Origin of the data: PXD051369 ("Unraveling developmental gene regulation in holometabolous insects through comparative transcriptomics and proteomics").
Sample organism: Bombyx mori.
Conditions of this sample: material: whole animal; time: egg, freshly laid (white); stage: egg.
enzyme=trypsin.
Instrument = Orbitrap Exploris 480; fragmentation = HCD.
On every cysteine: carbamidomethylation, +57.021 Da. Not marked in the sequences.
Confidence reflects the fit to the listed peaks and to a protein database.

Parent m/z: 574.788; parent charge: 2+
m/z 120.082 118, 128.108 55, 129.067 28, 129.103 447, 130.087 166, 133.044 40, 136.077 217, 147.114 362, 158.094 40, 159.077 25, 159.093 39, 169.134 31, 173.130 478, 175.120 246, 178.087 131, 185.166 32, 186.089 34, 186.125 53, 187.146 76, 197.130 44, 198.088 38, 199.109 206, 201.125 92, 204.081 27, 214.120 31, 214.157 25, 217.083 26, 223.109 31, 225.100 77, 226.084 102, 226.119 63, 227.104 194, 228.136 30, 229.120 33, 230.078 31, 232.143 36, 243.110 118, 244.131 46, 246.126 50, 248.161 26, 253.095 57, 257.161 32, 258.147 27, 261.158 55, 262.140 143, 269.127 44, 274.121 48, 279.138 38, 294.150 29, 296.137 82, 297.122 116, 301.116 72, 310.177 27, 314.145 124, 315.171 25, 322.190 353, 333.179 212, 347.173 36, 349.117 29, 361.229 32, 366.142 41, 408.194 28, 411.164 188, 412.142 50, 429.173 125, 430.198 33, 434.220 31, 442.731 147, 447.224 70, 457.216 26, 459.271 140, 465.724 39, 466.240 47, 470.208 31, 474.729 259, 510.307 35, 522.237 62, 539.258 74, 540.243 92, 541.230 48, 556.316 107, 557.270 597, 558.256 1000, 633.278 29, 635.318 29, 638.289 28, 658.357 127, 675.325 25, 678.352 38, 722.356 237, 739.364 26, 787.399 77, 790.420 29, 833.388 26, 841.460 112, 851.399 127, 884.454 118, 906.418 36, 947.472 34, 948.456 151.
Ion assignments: 147.114 (y1 +K) | 294.150 (y2 +M[+15.9949]) | 408.194 (y3 +N) | 522.237 (y4 +N) | 635.318 (y5 +L) | 722.356 (y6 +S) | 851.399 (y7 +E) | 948.456 (y8 +P) | 474.729 (y8 2+) | 201.125 (b2 +SI) | 129.103 (y1-H2O) | 130.087 (y1-NH3) | 658.357 (y6-CH4SO) | 787.399 (y7-CH4SO) | 833.388 (y7-H2O) | 884.454 (y8-CH4SO) | 442.731 (y8-CH4SO 2+) | 465.724 (y8-H2O 2+) | 173.130 (a2) | 315.171 (internal SLN)
Candidates, best first:
1. SIPESLNNM[+15.9949]K 99%
Elemental formula: C47H81N13O18S; Matched intensity: 30%; Protein's organism: Bombyx mori; Stretches of unproven order: S1-I2